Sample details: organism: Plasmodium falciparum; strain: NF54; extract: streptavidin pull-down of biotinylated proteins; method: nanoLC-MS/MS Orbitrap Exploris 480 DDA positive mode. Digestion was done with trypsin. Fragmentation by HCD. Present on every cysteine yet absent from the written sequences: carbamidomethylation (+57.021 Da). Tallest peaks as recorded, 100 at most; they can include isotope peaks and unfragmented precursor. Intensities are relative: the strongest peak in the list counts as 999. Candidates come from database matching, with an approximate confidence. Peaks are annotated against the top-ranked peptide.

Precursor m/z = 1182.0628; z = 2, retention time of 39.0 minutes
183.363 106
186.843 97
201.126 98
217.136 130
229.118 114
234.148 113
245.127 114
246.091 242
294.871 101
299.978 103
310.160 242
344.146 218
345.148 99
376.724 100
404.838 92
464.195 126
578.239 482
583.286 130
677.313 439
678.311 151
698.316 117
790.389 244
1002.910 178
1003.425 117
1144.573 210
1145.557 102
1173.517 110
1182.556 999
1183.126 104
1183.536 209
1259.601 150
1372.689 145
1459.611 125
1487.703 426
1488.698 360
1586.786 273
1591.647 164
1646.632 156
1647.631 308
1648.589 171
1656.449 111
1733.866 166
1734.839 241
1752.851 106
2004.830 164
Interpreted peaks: 234.15 y_2 +SK, 464.20 y_4 +DD, 578.24 y_5 +N, 677.31 y_6 +V, 790.39 y_7 +I, 1144.57 y_8 +K(bio), 1259.60 y_9 +D, 1372.69 y_10 +L, 1487.70 y_11 +D, 1586.79 y_12 +V, 1733.87 y_13 +F, 229.12 b_2 +VE, 344.15 b_3 +D, 201.13 a_2, 698.32 internal DLDK(bio), 345.15 b_3 M+1, 678.31 y_6 M+1, 1488.70 y_11 M+1
Candidate sequences:
- VEDAGSAFVDLDK(bio)IVNDDSK (90%)
Elemental formula: C101H159N25O38S
Calculated monoisotopic mass: 2362.0999 Da
Error: +4.7 ppm
Neutral mass: 2362.111 Da
Residues the ladder does not order: V1-E2, A4-A7, S19-K20